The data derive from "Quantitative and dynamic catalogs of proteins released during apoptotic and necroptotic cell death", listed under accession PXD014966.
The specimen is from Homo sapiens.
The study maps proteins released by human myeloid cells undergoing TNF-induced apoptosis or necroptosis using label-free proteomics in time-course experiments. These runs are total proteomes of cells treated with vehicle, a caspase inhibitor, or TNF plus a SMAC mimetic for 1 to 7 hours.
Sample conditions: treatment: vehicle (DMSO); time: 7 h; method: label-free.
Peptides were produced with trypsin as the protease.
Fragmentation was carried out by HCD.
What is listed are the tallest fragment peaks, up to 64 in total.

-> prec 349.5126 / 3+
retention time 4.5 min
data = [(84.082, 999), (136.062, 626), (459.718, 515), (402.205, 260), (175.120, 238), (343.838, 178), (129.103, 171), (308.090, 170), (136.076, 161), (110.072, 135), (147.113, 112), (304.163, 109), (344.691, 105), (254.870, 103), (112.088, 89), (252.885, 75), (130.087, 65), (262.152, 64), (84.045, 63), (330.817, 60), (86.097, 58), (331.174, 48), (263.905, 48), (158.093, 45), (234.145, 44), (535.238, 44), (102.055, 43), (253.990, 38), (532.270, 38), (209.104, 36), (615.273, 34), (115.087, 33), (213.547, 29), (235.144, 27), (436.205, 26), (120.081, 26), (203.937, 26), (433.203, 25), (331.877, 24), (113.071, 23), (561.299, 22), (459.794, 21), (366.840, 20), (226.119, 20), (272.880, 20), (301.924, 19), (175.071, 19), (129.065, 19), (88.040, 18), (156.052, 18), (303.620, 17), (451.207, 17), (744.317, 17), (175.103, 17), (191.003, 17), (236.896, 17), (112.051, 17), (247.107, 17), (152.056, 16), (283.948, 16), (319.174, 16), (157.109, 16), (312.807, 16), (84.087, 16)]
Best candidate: KDDRVEER
Assignment confidence: 99%
Elemental formula: C41H71N15O17 | Calculated mass: 1045.5152 Da | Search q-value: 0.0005 | Protein match: Eukaryotic translation initiation factor 3 subunit A (EIF3A, Q14152) | Taxon: Homo sapiens | Order not fixed by the main ion series: none
Fragment annotation: 175.120 is y1 | 304.163 is y2 | 433.203 is y3 | 532.270 is y4 | 344.691 is y5 2+ | 402.205 is y6 2+ | 459.718 is y7 2+ | 157.109 is y1-H2O | 158.093 is y1-NH3 | 451.207 is y7-NH3 2+ | 226.119 is b2-H2O | 343.838 is parent-NH3 3+ | 84.045 is imm. E-H2O | 84.082 is imm. K-NH3 | 88.040 is imm. D | 102.055 is imm. E | 112.088 is imm. R-NH3